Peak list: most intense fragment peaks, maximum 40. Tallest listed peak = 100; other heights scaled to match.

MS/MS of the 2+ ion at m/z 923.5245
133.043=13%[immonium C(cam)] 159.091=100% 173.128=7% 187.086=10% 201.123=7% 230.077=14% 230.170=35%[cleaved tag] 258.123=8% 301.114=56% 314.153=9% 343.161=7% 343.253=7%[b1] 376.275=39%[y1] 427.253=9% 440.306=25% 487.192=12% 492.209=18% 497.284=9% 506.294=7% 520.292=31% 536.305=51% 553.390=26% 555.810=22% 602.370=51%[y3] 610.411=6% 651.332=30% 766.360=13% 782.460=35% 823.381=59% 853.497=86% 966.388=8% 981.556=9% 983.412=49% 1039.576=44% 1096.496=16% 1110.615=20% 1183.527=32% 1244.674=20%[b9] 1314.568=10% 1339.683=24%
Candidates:
#1 [TMT6plex]-ITELAC[Carbamidomethyl]LVDPEK[TMT6plex]: probable
Modified residues: a TMT 6/10/11-plex tag on the N-terminus, carbamidomethylation on C6 and a TMT 6/10/11-plex tag on K12; Elemental formula: C76[13C]8H142N16[15N]2O25S; Monoisotopic mass: 1845.0323 Da; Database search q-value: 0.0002; Measured neutral mass: 1845.034 Da; Stretches of unproven order: T2-D9, P10-E11

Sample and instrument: The specimen is from Oceanidesulfovibrio marinus. The digestion used trypsin. Spectra were acquired by HCD fragmentation; the instrument was Q Exactive Plus.